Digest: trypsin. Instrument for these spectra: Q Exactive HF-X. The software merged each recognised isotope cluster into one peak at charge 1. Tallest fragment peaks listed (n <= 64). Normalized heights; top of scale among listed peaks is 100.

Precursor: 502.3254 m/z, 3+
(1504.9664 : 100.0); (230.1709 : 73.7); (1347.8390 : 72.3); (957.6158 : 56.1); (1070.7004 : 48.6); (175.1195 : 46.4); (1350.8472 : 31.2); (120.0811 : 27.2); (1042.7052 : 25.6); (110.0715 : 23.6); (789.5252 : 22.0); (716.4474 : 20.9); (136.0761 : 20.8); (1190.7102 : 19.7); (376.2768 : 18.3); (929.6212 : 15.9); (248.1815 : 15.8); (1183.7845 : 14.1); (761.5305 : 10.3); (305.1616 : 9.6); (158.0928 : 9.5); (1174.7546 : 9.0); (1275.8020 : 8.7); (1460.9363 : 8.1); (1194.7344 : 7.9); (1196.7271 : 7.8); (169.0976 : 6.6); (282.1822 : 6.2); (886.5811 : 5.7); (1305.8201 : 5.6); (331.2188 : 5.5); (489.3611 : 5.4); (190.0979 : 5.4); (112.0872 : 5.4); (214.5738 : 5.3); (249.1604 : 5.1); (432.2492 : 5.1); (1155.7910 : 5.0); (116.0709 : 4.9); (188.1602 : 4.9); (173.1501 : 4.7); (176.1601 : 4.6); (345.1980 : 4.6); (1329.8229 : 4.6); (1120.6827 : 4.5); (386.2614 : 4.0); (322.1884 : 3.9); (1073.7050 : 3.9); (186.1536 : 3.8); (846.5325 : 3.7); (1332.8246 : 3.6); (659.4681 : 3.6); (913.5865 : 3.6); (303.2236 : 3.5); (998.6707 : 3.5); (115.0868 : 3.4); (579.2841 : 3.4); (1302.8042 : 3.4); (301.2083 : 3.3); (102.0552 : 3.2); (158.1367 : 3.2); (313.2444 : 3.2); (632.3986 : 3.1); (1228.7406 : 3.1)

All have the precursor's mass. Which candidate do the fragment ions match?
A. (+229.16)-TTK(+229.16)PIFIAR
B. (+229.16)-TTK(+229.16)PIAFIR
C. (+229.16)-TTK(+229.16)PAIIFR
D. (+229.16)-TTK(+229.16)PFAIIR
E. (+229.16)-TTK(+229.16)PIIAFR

The peptide is (+229.16)-TTK(+229.16)PAIIFR (C). Count the b and y ions that match: 7 for A, 8 for B, 11 for C, 7 for D and 9 for E.

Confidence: secure
Matched peaks: 1504.9664: precursor | 230.1709: whole tag | 957.6158: b5 | 1070.7004: b6 | 175.1195: y1 | 120.0811: imm F | 1042.7052: a6 | 789.5252: b3 | 716.4474: y6 | 929.6212: a5 | 1183.7845: b7 | 761.5305: a3 | 305.1616: y2-NH3 | 158.0928: y1-NH3 | 1174.7546: y8 | 282.1822: int. PAI | 886.5811: b4 | 331.2188: b1 | 112.0872: imm R-NH3 | 1155.7910: a7 | 386.2614: b3-H2O++ | 322.1884: y2 | 1073.7050: y7 | 303.2236: a1